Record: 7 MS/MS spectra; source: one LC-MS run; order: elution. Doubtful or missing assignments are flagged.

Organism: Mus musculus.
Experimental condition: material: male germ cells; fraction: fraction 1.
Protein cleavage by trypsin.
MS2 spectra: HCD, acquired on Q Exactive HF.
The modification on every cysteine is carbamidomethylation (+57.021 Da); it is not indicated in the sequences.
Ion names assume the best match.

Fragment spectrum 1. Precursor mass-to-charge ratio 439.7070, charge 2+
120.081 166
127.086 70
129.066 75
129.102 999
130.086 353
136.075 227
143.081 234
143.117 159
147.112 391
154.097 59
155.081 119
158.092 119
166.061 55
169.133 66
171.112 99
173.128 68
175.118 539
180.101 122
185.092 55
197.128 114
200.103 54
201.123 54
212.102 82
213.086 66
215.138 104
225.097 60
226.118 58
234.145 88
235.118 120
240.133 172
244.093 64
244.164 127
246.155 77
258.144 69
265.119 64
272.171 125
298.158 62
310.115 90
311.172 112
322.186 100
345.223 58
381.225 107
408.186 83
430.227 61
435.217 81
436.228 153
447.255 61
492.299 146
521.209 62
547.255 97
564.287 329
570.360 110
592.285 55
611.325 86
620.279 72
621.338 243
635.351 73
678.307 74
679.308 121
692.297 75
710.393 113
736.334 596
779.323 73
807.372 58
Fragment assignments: imm F at 120.081, b2 at 143.081, y1-NH3 at 158.092, y1 at 175.118, b3 at 200.103, int. AGN(deam) at 244.093, y2 at 322.186, y3 at 436.228, y4-NH3 at 547.255, y4 at 564.287, y5 at 679.308, y6 at 736.334, y7 at 807.372
Top candidate: AAGN(deam)QNFR
Match probability: 99%

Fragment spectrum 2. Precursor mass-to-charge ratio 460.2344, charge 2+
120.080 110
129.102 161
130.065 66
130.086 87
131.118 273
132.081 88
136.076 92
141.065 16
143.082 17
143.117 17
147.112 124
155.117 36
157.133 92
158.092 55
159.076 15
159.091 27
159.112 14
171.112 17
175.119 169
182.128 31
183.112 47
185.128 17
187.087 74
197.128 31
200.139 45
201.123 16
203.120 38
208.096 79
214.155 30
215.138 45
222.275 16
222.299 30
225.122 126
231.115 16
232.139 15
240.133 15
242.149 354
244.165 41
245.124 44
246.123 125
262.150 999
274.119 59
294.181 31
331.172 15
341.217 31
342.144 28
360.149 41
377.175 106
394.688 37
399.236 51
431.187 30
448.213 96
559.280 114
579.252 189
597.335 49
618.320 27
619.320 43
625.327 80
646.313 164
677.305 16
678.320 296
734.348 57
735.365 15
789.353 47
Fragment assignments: y1-NH3 at 158.092, y1 at 175.119, int. VM-CO at 203.120, a2 at 214.155, b2-NH3 at 225.122, int. VM at 231.115, b2 at 242.149, y2-NH3 at 245.124, y2 at 262.150, b3 at 341.217, y3-NH3 at 360.149, y3 at 377.175, y7-H2O(2+) at 394.688, y4-NH3 at 431.187, y4 at 448.213, y5 at 579.252, y6 at 678.320, y7-NH3 at 789.353
Top candidate: LQVMAN(deam)SR
Match probability: 99%

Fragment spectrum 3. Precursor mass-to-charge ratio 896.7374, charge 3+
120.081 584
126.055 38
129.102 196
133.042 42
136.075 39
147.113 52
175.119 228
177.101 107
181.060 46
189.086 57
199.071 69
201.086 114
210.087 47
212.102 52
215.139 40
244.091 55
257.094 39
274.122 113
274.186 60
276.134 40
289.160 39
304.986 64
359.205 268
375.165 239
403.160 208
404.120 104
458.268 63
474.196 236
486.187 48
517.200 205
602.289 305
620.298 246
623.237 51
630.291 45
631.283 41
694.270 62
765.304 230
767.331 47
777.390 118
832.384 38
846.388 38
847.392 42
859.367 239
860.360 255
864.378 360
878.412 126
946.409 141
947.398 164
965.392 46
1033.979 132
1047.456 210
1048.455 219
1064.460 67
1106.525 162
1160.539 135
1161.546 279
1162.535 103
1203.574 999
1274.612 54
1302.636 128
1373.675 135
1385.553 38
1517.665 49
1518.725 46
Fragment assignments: imm F at 120.081, y1 at 175.119, a2 at 189.086, b2-H2O at 199.071, int. AE at 201.086, int. PGG at 212.102, int. GFA at 276.134, y3 at 359.205, b4-H2O at 403.160, y4 at 458.268, b5-H2O at 474.196, y12(2+) at 602.289, int. PGESDH at 623.237, y7 at 777.390, b20-NH3(2+) at 947.398, y21(2+) at 1033.979, y11 at 1106.525, y12 at 1203.574, y13 at 1302.636, y14 at 1373.675, b14 at 1385.553
Top candidate: ESGFAEPGESDHAAVPGGSQSTMVPSR via the M+1 peak
Match probability: 90%

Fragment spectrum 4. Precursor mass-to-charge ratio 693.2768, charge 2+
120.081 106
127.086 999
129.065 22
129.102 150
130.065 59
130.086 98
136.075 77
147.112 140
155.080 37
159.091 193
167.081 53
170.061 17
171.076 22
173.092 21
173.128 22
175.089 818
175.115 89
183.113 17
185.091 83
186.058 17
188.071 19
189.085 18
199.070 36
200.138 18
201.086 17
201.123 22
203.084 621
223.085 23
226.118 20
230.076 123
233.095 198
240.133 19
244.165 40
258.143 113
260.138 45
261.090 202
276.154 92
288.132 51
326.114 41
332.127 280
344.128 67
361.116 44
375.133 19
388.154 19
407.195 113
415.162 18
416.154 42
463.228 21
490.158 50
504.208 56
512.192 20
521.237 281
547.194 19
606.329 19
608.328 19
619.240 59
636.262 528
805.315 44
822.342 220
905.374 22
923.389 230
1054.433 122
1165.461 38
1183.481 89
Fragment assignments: y1-H2O at 129.102, y1-NH3 at 130.086, y1 at 147.112, imm W at 159.091, a2 at 175.089, b2 at 203.084, int. N(deam)N at 230.076, int. MT at 233.095, y2-H2O at 258.143, int. TW-CO at 260.138, int. ME at 261.090, y2 at 276.154, int. TW at 288.132, b3 at 332.127, int. N(deam)NM at 361.116, int. NME at 375.133, y3 at 407.195, int. WN(deam)N at 416.154, int. N(deam)NME at 490.158, y4-NH3 at 504.208, y4 at 521.237, int. WN(deam)NM at 547.194, y5-NH3 at 619.240, y5 at 636.262, y6-NH3 at 805.315, y6 at 822.342, y7-H2O at 905.374, y7 at 923.389, y8 at 1054.433, y9-H2O at 1165.461, y9 at 1183.481
Top candidate: AMEMTWN(deam)NMEK
Match probability: 98%

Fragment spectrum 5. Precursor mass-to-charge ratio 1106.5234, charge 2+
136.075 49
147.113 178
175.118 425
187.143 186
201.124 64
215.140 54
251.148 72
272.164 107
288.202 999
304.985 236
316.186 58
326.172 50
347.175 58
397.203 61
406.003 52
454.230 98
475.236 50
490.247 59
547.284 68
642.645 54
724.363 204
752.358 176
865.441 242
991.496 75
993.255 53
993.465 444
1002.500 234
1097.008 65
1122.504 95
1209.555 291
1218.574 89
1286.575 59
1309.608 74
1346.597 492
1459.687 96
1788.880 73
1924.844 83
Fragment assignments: imm Y at 136.075, y1 at 175.118, int. HL at 251.148, b3 at 272.164, y2 at 288.202, y5 at 547.284, a7 at 724.363, b7 at 752.358, b8 at 865.441, y8 at 993.465, b9 at 1002.500, precursor-H2O(2+) at 1097.008, y9 at 1122.504, y10 at 1209.555, b11 at 1218.574, y11 at 1346.597, y12 at 1459.687
Top candidate: SALLDDHLHSEPYWSGDLR via the M+1 peak
Match probability: 99%

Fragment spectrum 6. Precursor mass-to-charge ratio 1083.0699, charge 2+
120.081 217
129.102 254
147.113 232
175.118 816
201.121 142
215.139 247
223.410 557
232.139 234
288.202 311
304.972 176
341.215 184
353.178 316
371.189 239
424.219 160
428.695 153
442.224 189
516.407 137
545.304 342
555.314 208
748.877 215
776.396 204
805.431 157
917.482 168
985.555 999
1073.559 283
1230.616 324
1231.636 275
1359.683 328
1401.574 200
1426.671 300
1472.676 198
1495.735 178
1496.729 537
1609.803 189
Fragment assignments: y1 at 175.118, a2 at 215.139, y2 at 288.202, b3-H2O at 353.178, b3 at 371.189, b4-H2O at 424.219, b4 at 442.224, y4 at 545.304, b5 at 555.314, y12(2+) at 748.877, y7 at 917.482, precursor-H2O(2+) at 1073.559, y10 at 1230.616, y11 at 1359.683, y12 at 1496.729, y13 at 1609.803
Top candidate: ELQALLHQ(deam)AIEEKDQEIR via the M+1 peak
Match probability: 75%
Other candidates: ELQALLHQAIEEKDQEIR via the M+2 peak (10%)

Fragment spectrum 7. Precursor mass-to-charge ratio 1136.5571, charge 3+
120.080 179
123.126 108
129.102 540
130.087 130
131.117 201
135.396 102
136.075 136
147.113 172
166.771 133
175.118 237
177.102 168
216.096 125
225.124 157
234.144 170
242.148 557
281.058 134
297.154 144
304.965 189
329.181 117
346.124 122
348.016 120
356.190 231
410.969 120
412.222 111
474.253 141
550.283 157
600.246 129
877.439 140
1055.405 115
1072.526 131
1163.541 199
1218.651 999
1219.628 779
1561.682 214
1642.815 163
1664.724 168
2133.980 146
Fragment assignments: imm F at 120.080, y1-H2O at 129.102, y1-NH3 at 130.087, y1 at 147.113, y4(2+) at 225.124, y2 at 234.144, b2 at 242.148, int. ISQ at 329.181, b3 at 356.190, y5 at 550.283, y10-H2O at 1163.541, y14 at 1664.724, y18 at 2133.980
Top candidate: LQNVTISQLFKPEDKPEQEEMEIETSQSK via the M+2 peak
Match probability: 90%